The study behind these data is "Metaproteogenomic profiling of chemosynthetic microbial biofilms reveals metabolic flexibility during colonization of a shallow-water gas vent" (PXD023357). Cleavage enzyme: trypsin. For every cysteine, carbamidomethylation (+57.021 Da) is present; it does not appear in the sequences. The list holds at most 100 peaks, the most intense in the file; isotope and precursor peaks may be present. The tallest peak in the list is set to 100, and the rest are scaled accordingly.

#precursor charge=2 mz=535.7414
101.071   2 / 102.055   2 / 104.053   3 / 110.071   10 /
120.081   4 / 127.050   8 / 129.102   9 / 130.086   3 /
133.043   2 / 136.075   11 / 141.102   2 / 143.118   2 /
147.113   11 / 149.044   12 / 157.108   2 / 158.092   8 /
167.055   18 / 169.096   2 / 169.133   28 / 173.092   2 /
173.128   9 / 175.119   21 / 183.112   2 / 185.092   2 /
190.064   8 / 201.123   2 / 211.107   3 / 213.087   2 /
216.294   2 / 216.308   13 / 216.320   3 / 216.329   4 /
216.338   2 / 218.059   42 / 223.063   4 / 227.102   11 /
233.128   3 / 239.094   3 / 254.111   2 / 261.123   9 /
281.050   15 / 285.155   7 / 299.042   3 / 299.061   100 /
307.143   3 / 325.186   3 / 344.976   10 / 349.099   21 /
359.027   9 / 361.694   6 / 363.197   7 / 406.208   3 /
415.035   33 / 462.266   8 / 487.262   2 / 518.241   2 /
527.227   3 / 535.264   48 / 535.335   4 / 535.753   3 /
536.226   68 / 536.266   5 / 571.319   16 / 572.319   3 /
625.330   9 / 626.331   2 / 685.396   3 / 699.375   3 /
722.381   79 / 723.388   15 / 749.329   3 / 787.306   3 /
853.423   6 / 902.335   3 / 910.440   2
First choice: CGMPYVSTR - very strong
Mods: only the fixed ones
Chemical formula: C44H71N13O14S2
Precursor mass error: -0.2 ppm
Intensity explained: 32%
Measured neutral mass: 1069.468 Da
Order not fixed by the main ion series: S7-T8
Assigned peaks:
  175.119 y1+
  363.197 y3+
  462.266 y4+
  625.330 y5+
  722.381 y6+
  361.694 y6++
  853.423 y7+
  910.440 y8+
  218.059 b2+
  349.099 b3+
  157.108 y1-H2O+
  158.092 y1-NH3+
  133.043 a1+
  190.064 a2+
  527.227 precursor-NH3++
  104.053 imm(M)
  136.075 imm(Y)
  626.331 y5+ M+1
  723.388 y6+ M+1